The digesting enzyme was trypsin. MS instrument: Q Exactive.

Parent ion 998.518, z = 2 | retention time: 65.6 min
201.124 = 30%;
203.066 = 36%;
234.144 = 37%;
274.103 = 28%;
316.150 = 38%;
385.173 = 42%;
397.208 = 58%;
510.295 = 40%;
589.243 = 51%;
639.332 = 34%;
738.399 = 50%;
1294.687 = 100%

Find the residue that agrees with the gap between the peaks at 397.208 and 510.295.
Observed 113.087, residue mass 113.084, matched to leucine or isoleucine (L/I).

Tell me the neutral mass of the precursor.
Using (m/z − 1.00728) × 2, the mass is 1995.021 Da.

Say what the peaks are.
* 201.124 = internal LS
* 203.066 = b2
* 234.144 = y2
* 274.103 = internal SAD
* 316.150 = b3
* 385.173 = b4-H2O
* 397.208 = y3
* 510.295 = y4
* 589.243 = b6
* 639.332 = y5
* 738.399 = y6
* 1294.687 = y11

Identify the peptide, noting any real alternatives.
* SDLSADINESLIVELYSK, probability 99%

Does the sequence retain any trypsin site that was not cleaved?
It has none.

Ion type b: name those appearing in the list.
b2, b3 and b6.

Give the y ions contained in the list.
y2, y3, y4, y5, y6 and y11.